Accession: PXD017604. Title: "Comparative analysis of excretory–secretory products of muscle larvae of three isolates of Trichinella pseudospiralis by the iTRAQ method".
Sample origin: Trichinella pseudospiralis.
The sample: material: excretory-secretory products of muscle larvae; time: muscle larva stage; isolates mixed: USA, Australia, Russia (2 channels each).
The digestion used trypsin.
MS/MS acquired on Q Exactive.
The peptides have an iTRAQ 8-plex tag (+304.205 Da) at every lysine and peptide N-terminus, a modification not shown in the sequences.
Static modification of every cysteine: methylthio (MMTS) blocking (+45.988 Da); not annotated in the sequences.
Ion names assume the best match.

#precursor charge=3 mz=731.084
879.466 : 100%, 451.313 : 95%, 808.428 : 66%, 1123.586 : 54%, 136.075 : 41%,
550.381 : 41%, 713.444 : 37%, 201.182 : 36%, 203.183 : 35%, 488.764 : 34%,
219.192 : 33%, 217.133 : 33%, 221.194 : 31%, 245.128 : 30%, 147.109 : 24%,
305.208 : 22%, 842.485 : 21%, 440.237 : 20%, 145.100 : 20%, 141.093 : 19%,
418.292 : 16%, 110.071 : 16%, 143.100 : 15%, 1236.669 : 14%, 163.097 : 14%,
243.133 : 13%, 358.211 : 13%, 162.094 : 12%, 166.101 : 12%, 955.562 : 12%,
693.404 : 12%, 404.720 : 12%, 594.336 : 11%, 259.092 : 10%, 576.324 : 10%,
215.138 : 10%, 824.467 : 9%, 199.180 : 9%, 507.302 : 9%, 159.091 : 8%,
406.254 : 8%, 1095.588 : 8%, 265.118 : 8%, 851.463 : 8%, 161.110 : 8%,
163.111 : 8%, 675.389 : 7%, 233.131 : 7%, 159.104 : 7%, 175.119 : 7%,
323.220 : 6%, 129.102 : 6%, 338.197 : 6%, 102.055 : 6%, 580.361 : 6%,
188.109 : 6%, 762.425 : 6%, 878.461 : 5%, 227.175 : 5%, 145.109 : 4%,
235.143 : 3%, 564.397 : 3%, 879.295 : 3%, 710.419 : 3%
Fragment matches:
879.466: b6
451.313: y1
808.428: b5
1123.586: b8
136.075: imm Y
550.381: y2
713.444: y3
217.133: int PF-CO
245.128: int PF
305.208: intact tag
842.485: y4
1236.669: b9
243.133: int IE
358.211: int PFL
955.562: y5
693.404: b4
594.336: b3
576.324: b3-H2O
215.138: int IE-CO
824.467: y4-H2O
199.180: int LI-CO
507.302: b2
406.254: b1
1095.588: a8
675.389: b4-H2O
102.055: imm E
227.175: int LI
Top hit: TTSVDAPFLIEYVK
Confidence: firm, 99%
Modifications: only the fixed ones | Molecular formula: C88[13C]14H163N21[15N]2O29 | Intensity explained: 59% | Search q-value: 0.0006 | Measured neutral mass: 2190.230 Da | Residues whose order the peaks leave open: P7-F8